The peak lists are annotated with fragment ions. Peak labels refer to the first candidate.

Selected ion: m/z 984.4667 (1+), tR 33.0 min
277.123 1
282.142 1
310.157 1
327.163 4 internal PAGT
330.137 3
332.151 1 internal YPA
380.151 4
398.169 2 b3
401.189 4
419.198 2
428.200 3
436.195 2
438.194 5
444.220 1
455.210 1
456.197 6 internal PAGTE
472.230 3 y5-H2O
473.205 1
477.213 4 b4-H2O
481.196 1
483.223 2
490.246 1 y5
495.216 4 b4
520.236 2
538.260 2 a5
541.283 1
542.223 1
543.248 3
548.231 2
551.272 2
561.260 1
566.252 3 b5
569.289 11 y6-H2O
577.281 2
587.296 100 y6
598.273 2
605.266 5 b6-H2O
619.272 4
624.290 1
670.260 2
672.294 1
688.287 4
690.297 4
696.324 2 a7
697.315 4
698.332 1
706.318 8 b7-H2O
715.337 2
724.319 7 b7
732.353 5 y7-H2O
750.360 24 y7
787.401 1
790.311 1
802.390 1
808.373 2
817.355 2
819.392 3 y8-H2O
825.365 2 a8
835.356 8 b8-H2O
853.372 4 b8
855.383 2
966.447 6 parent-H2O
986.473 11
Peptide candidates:
  FSYPAGTEL	99%
Mods: none; Formula: C46H65N9O15; Cleavages seen: 6 of 8; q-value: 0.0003; Protein match: Adhesion G protein-coupled receptor E2 (ADGRE2, Q9UHX3); Neutral mass: 983.459 Da; Order not shown by the fragments: F1-S2, G6-T7

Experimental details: Sample species: Homo sapiens. Protease treatment was omitted before the peptides were measured. MS/MS acquired on Bruker Daltonics timsTOF series.